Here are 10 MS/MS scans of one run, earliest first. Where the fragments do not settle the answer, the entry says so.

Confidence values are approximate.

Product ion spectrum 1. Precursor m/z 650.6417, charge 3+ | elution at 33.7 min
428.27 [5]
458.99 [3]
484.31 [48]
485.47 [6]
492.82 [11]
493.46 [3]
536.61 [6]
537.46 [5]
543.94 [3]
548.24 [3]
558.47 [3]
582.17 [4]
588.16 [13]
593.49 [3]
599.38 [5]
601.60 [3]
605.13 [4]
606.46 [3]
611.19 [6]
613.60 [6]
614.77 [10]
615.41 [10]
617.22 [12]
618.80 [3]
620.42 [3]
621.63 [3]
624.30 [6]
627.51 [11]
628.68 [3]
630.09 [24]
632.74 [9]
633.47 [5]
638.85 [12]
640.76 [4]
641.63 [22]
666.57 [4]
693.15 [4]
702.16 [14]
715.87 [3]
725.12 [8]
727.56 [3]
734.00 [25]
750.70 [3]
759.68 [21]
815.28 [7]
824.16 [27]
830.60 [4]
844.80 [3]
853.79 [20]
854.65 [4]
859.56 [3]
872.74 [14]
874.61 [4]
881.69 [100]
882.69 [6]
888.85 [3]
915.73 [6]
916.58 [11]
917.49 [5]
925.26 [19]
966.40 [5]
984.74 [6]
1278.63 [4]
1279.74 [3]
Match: TSDEDAEW[Dioxidation]EKKDPLVR [very likely]
Elemental formula: C82H128N22O33 | Share of listed intensity explained: 52% | Stretches of unproven order: E7-W8, E9-K10, P13-R16
Identified fragments:
m/z 484.31: y4+
m/z 485.47: y4+ iso1
m/z 492.82: y8++
m/z 588.16: y14+++
m/z 599.38: y5+
m/z 617.22: y15+++
m/z 666.57: y10++
m/z 702.16: y11++
m/z 727.56: y6+
m/z 734.00: b12++
m/z 759.68: y12++
m/z 824.16: y13++
m/z 881.69: y14++
m/z 925.26: y15++
m/z 966.40: b8+
m/z 984.74: y8+

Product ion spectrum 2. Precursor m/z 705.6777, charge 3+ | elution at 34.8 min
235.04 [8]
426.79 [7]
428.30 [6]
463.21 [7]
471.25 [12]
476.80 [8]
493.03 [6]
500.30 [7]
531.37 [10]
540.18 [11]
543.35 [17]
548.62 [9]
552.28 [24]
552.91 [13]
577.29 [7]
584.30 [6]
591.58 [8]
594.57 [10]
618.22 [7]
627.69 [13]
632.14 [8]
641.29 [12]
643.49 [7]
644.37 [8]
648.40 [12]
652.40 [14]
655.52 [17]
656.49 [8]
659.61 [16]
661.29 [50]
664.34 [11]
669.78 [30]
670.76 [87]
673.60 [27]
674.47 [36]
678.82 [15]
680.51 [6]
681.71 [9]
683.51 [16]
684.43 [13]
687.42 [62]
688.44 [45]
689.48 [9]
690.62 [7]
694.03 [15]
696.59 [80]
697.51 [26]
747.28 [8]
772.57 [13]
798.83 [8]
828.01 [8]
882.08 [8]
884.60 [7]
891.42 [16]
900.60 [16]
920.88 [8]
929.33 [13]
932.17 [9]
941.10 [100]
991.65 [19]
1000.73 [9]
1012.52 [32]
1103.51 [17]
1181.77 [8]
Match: KVDLQQNDAPETQK[Carbamidomethyl]EVTD [toss-up]; KVDLQQNDAPE[Carbamidomethyl]TQKEVTD [long shot]; KVDLQQNDAPETQKE[Carbamidomethyl]VTD [long shot]
These differ only in where the modification sits.
Identified fragments under the best match:
m/z 235.04: y2+
m/z 428.30: a4+
m/z 463.21: y4+
m/z 471.25: b8++
m/z 552.28: y9++
m/z 584.30: b5+
m/z 648.40: y5+
m/z 661.29: b12-H2O++ or b17+++
m/z 670.76: b12++
m/z 891.42: b15++
m/z 932.17: b16-H2O++
m/z 941.10: b16++
m/z 991.65: b17++
m/z 1012.52: b9+
m/z 1103.51: y9+

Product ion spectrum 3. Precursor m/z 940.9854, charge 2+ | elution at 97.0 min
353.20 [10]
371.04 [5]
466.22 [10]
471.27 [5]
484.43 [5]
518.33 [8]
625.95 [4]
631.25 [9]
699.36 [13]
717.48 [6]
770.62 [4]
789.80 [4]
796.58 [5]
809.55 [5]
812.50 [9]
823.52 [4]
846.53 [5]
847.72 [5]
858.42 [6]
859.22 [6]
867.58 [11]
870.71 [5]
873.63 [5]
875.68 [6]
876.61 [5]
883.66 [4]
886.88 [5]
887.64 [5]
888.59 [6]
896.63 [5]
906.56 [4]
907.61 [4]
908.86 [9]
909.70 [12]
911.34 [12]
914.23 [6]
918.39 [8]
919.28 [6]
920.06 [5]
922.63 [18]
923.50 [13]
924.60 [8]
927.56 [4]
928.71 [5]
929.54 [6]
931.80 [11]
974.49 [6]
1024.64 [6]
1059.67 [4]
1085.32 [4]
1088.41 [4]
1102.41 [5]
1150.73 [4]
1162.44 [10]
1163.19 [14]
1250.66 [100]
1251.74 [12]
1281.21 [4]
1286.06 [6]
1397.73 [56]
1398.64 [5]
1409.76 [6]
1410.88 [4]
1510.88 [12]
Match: EQLIFPEIDYDK[Carbamidomethyl]VSK [likely]
Identified fragments:
m/z 353.20: b3-H2O+
m/z 371.04: b3+
m/z 466.22: b4-H2O+
m/z 484.43: b4+
m/z 518.33: y4+
m/z 625.95: y10++
m/z 631.25: b5+
m/z 699.36: y11++
m/z 796.58: y6+
m/z 812.50: y13++
m/z 867.58: y14-H2O++
m/z 911.34: y7+
m/z 931.80: precursor-H2O++
m/z 1024.64: y8+
m/z 1250.66: y10+
m/z 1251.74: y10+ iso1
m/z 1397.73: y11+
m/z 1398.64: y11+ iso1
m/z 1510.88: y12+

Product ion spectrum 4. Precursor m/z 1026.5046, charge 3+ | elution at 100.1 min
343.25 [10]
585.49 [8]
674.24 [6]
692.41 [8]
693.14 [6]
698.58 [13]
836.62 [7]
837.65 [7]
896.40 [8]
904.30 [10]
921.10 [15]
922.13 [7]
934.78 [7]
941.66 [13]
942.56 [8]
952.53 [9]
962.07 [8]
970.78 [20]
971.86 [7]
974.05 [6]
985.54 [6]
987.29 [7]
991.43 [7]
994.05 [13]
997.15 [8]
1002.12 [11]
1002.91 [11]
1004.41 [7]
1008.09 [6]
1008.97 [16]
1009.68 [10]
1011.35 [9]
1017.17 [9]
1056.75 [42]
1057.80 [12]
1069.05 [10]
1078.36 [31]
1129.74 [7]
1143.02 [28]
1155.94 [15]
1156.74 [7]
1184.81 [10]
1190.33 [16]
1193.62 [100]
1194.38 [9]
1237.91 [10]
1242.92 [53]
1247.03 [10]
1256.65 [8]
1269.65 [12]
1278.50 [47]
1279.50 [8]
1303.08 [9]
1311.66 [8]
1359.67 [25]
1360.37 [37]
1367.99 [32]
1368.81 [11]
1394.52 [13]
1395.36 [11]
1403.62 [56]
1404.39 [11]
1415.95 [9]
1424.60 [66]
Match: TQEYAVTESQ[Deamidated]VNNIDKTVDNEIELAPR [toss-up]; TQEYAVTESQVNN[Deamidated]IDKTVDNEIELAPR [long shot]; TQEYAVTESQVN[Deamidated]NIDKTVDNEIELAPR [long shot]
These differ only in where the modification sits.
Identified fragments under the best match:
m/z 343.25: y3+
m/z 585.49: y5+
m/z 692.41: b6+
m/z 693.14: y12++
m/z 698.58: y6+
m/z 921.10: y16++
m/z 941.66: y8+
m/z 942.56: y8+ iso1
m/z 970.78: y17++
m/z 991.43: b9-H2O+
m/z 1009.68: b9+
m/z 1056.75: y9+
m/z 1057.80: y9+ iso1
m/z 1069.05: b19++
m/z 1078.36: y19++
m/z 1143.02: y20++
m/z 1155.94: y10+
m/z 1156.74: y10+ iso1
m/z 1184.81: y21-H2O++
m/z 1193.62: y21++
m/z 1242.92: y22++
m/z 1247.03: b22++
m/z 1256.65: y11+
m/z 1278.50: y23++
m/z 1303.08: b23-H2O++ or b23-NH3++
m/z 1311.66: b23++
m/z 1360.37: y24++
m/z 1367.99: b24++ or y12-NH3+
m/z 1403.62: b25++
m/z 1415.95: y25-H2O++
m/z 1424.60: y25++

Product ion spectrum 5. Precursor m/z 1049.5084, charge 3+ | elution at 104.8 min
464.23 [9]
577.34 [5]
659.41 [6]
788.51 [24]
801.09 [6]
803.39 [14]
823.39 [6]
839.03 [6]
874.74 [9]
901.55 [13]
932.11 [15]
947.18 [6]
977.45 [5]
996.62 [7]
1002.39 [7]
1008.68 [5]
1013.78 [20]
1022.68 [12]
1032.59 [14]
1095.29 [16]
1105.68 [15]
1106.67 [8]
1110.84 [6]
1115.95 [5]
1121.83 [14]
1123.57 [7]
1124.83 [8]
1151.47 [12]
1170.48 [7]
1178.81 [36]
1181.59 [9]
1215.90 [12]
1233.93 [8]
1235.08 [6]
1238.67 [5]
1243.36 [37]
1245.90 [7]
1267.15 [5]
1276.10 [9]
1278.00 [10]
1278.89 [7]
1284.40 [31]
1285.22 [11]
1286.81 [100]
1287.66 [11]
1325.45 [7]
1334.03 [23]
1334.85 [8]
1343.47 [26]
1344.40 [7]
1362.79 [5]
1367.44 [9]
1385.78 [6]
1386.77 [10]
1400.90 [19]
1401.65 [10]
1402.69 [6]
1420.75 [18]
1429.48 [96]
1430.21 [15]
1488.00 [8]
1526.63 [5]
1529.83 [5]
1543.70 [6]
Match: unidentified

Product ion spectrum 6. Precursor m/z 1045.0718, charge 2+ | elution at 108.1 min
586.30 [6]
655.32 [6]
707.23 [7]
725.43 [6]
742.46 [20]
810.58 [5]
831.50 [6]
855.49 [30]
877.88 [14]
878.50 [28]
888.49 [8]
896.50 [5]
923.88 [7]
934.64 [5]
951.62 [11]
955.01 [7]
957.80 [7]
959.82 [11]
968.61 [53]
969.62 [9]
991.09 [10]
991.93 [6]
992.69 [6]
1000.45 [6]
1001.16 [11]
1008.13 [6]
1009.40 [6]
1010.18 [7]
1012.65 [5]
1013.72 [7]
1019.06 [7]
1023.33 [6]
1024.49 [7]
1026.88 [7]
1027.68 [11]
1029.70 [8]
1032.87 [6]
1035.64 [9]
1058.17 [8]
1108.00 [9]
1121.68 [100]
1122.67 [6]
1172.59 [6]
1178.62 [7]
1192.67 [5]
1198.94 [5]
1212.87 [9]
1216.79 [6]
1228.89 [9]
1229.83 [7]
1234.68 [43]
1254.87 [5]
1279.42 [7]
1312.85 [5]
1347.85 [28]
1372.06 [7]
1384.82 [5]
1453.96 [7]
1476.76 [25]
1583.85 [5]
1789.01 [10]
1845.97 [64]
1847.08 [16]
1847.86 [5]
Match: no reliable match

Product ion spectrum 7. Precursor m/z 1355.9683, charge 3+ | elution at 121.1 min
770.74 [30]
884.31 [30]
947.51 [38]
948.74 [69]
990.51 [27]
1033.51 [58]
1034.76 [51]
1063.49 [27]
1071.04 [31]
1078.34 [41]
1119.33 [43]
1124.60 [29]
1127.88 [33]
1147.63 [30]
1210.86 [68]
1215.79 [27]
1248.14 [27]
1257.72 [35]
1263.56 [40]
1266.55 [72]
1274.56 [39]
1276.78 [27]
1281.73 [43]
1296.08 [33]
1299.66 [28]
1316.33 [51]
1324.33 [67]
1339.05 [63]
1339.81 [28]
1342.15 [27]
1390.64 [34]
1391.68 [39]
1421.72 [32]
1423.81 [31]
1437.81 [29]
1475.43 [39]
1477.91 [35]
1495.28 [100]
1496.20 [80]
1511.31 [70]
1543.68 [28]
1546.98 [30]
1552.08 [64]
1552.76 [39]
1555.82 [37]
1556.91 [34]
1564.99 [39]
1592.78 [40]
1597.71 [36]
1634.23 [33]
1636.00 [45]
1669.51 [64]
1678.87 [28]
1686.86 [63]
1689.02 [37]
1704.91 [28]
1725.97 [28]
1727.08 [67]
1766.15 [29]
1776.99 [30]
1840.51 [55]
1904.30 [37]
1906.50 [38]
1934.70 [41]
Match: unknown

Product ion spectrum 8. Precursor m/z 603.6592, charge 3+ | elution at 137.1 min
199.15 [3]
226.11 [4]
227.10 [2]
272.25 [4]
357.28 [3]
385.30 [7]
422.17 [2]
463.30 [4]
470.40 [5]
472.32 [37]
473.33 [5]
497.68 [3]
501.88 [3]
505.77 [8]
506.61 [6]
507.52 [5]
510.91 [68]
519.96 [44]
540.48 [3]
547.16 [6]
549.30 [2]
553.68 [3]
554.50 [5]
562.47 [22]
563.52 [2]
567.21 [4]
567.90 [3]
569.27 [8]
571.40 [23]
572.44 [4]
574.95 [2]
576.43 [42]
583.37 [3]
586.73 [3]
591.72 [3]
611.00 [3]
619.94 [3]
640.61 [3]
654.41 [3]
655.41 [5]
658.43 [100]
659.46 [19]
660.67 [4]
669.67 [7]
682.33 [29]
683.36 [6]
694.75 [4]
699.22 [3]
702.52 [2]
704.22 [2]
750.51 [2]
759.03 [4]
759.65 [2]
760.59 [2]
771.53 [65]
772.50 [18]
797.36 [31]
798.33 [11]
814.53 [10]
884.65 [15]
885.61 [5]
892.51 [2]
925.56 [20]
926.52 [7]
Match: M[Oxidation]YE[Dehydrated]FLDKLISVSLPR [likely]
Identified fragments:
m/z 272.25: y2+
m/z 385.30: y3+
m/z 422.17: b3+
m/z 472.32: y4+
m/z 473.33: y4+ iso1
m/z 510.91: b8-H2O++
m/z 519.96: b8++
m/z 569.27: b4+
m/z 571.40: y5+
m/z 572.44: y5+ iso1
m/z 576.43: b9++
m/z 619.94: b10++
m/z 658.43: y6+
m/z 659.46: y6+ iso1
m/z 682.33: b5+
m/z 683.36: b5+ iso1
m/z 771.53: y7+
m/z 772.50: y7+ iso1
m/z 797.36: b6+
m/z 798.33: b6+ iso1
m/z 884.65: y8+
m/z 885.61: y8+ iso1
m/z 925.56: b7+
m/z 926.52: b7+ iso1

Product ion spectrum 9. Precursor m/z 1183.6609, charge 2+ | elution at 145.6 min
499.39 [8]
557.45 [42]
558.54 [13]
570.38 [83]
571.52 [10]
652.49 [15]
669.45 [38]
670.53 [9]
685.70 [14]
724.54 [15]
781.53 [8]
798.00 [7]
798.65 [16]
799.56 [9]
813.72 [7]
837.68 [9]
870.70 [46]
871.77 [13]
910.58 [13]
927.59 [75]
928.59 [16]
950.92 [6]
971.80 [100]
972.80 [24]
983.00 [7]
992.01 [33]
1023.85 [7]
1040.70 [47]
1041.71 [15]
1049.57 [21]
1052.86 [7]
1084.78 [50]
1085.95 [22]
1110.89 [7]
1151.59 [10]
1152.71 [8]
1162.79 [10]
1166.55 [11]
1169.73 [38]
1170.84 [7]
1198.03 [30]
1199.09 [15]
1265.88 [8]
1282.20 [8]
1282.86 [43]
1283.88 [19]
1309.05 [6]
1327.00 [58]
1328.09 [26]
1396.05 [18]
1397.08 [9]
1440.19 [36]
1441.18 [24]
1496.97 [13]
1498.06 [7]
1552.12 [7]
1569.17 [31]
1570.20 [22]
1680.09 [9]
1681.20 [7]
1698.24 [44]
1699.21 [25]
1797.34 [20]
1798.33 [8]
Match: [Carbamidomethyl]-VLDNAVEELELITGQKPLVTK [likely]
Identified fragments:
m/z 499.39: b4+
m/z 557.45: y5+
m/z 558.54: y5+ iso1
m/z 570.38: b5+
m/z 571.52: b5+ iso1
m/z 652.49: b6-NH3+
m/z 669.45: b6+
m/z 670.53: b6+ iso1
m/z 685.70: y6+
m/z 781.53: b7-NH3+
m/z 798.65: b7+
m/z 799.56: b7+ iso1
m/z 813.72: y7+
m/z 870.70: y8+
m/z 871.77: y8+ iso1
m/z 910.58: b8-NH3+
m/z 927.59: b8+
m/z 928.59: b8+ iso1
m/z 971.80: y9+
m/z 972.80: y9+ iso1
m/z 983.00: y18-H2O++
m/z 992.01: y18++
m/z 1023.85: b9-NH3+
m/z 1040.70: b9+
m/z 1041.71: b9+ iso1
m/z 1049.57: y19++
m/z 1084.78: y10+
m/z 1085.95: y10+ iso1
m/z 1110.89: b20++
m/z 1151.59: b10-H2O+
m/z 1169.73: b10+
m/z 1170.84: b10+ iso1
m/z 1198.03: y11+
m/z 1199.09: y11+ iso1
m/z 1265.88: b11-NH3+
m/z 1282.86: b11+
m/z 1283.88: b11+ iso1
m/z 1309.05: y12-H2O+
m/z 1327.00: y12+
m/z 1328.09: y12+ iso1
m/z 1396.05: b12+
m/z 1397.08: b12+ iso1
m/z 1440.19: y13+
m/z 1441.18: y13+ iso1
m/z 1496.97: b13+
m/z 1498.06: b13+ iso1
m/z 1552.12: y14-NH3+
m/z 1569.17: y14+
m/z 1570.20: y14+ iso1
m/z 1680.09: y15-H2O+
m/z 1698.24: y15+
m/z 1699.21: y15+ iso1
m/z 1797.34: y16+
m/z 1798.33: y16+ iso1

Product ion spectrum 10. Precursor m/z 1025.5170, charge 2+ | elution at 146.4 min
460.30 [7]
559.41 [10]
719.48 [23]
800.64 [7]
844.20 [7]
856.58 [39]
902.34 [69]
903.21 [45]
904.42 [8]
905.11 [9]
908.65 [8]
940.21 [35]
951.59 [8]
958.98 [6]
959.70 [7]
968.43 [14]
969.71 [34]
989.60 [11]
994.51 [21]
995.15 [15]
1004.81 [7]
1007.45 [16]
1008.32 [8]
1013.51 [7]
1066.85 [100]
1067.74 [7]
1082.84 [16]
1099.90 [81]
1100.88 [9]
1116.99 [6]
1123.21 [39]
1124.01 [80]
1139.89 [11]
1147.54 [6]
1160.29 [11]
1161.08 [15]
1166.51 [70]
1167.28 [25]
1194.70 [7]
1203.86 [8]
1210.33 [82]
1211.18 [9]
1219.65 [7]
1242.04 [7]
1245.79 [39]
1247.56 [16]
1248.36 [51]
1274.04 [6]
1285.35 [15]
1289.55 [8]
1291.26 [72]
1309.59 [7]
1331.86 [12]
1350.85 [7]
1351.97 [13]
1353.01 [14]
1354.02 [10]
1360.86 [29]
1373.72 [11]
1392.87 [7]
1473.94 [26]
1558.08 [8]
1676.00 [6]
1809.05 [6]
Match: [Carbamidomethyl]-GFESVIDYLLHSQEVTR [likely]
Identified fragments:
m/z 460.30: b4-H2O+
m/z 559.41: b5-H2O+
m/z 719.48: y6+
m/z 856.58: y7+
m/z 959.70: y16-H2O++
m/z 969.71: y8+
m/z 1082.84: y9+
m/z 1194.70: b10+
m/z 1245.79: y10+
m/z 1331.86: b11+
m/z 1360.86: y11+
m/z 1473.94: y12+
m/z 1676.00: b14+

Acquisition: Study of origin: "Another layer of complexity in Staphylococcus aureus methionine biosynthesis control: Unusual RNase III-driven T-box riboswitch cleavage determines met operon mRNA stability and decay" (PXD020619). Biological source: Staphylococcus aureus subsp. aureus str. Newman. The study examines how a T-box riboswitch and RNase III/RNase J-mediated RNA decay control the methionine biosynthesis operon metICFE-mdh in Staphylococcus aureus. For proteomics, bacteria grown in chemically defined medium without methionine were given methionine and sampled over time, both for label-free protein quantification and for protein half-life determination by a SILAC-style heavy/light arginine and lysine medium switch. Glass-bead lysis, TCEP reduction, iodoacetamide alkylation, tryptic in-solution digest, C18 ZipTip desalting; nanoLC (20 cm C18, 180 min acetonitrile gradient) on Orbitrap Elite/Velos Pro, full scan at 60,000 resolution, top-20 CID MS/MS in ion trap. Conditions of this sample: strain: Newman; material: cells; medium: chemically defined medium without methionine; treatment: methionine addition after methionine deprivation; dose: 10 mM methionine; time: 60 min after methionine addition; method: Orbitrap Elite, label-free. The protein sample was treated with trypsin for digestion. Method used for fragmentation: CID. The fragment scans are low resolution (about ±0.5 m/z).